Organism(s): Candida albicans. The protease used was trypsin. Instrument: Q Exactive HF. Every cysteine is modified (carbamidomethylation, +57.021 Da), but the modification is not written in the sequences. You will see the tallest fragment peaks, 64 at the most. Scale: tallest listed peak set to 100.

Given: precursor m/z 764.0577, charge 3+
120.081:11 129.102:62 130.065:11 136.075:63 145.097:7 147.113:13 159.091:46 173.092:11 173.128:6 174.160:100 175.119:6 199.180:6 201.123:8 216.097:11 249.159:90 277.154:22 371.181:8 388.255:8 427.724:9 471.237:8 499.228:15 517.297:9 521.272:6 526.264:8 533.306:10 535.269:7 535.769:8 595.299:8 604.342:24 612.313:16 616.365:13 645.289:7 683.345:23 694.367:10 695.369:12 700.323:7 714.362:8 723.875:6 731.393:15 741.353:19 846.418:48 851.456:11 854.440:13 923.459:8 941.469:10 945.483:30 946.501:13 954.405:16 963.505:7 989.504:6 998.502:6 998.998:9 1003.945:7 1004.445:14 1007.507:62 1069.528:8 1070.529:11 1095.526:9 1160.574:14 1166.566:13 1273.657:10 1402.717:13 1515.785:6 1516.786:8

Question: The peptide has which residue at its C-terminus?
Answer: Lysine, K.

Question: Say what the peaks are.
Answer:
| m/z | ion |
|---|---|
| 147.113 | y(1)+ +K |
| 388.255 | y(3)+ +QL |
| 517.297 | y(4)+ +E |
| 616.365 | y(5)+ +V |
| 731.393 | y(6)+ +D |
| 846.418 | y(7)+ +D |
| 945.483 | y(8)+ +V |
| 1160.574 | y(10)+ +SQ |
| 1273.657 | y(11)+ +L |
| 1515.785 | y(13)+ +LE |
| 1007.507 | y(17)++ |
| 277.154 | b(2)+ +LY |
| 129.102 | y(1)-H2O+ |
| 714.362 | y(6)-NH3+ |
| 998.502 | y(17)-H2O++ |
| 998.998 | y(17)-NH3++ |
| 249.159 | a(2)+ |
| 173.128 | int LS-CO |
| 201.123 | int LS |
| 216.097 | int SQ |
| 499.228 | int PTYH |
| 612.313 | int PTYHL |
| 741.353 | int PTYHLE |
| 136.075 | immonium Y |
| 1516.786 | y(13)+ iso1 |

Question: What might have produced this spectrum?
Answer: LYPTYHLELSQVDDVEQLK (very strong)